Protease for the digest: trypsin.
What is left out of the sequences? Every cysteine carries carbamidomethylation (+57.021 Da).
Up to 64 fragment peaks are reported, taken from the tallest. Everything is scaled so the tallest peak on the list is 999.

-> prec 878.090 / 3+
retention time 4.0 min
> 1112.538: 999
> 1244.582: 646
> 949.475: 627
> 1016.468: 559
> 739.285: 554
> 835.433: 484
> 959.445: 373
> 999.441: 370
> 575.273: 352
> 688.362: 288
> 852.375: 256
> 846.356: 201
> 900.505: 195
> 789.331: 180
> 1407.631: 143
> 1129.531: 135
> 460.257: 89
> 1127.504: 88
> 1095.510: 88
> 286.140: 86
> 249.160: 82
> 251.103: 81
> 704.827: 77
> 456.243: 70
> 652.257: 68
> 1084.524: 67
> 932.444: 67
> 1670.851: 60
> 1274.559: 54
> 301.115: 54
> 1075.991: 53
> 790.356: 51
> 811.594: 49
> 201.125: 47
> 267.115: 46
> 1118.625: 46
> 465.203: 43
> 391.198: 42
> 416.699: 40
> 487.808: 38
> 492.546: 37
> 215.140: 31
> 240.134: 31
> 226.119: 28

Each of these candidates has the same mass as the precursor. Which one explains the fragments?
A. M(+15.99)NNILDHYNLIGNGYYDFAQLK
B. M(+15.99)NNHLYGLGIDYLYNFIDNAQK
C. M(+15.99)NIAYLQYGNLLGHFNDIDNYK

B, peptide M(+15.99)NNHLYGLGIDYLYNFIDNAQK. Compare the matched b and y ions: 1 for A, 13 for B and 1 for C.

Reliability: 99%
Assignments: 460.26 y4 | 575.27 y5 | 688.36 y6 | 835.43 y7 | 949.48 y8 | 1112.54 y9 | 789.33 b6 | 846.36 b7 | 959.45 b8 | 1016.47 b9 | 1129.53 b10 | 1244.58 b11 | 1407.63 b12 | 932.44 y8-NH3 | 1095.51 y9-NH3 | 999.44 b9-NH3 | 286.14 int GID | 301.12 int DNA | 391.20 int LYN